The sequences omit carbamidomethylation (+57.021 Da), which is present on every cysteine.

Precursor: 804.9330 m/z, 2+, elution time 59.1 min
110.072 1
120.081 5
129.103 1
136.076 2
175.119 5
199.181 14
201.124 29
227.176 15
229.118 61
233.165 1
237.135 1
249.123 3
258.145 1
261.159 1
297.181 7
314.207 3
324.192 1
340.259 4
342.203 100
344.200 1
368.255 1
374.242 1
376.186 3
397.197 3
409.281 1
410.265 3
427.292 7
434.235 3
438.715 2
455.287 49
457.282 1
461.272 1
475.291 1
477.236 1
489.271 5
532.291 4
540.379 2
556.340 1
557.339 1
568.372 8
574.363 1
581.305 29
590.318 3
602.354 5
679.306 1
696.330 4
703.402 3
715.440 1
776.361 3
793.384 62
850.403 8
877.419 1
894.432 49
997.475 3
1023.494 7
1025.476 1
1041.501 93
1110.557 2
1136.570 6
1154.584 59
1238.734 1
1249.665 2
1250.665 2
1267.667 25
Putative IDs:
1. DIIILFTPDFTASR, probability 90%
Modifications: none
Chemical formula: C75H117N17O22
Mass error: -2.8 ppm
Cleavages seen: 10 of 13
Protein match: Transmembrane protein 131 (TMEM131, Q92545)
Taxon: Homo sapiens
Assignments: 120.081 = immonium F, 175.119 = y1, 199.181 = II-CO internal, 201.124 = a2, 227.176 = II internal, 229.118 = b2, 233.165 = LF-CO internal, 249.123 = FT internal, 261.159 = LF internal, 314.207 = a3, 324.192 = b3-H2O, 340.259 = III internal, 342.203 = b3, 374.242 = ILF internal, 397.197 = y7(2+), 427.292 = a4, 434.235 = y4, 438.715 = y8-H2O(2+), 455.287 = b4, 475.291 = ILFT internal, 540.379 = a5, 568.372 = b5, 581.305 = y5, 679.306 = y6-NH3, 696.330 = y6, 715.440 = b6, 776.361 = y7-NH3, 793.384 = y7, 894.432 = y8, 1023.494 = y9-H2O, 1041.501 = y9, 1136.570 = y10-H2O, 1154.584 = y10, 1249.665 = y11-H2O, 1250.665 = y11-H2O iso1, 1267.667 = y11

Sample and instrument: Species: Homo sapiens. Proteolysis: trypsin. Fragment ions were generated by HCD.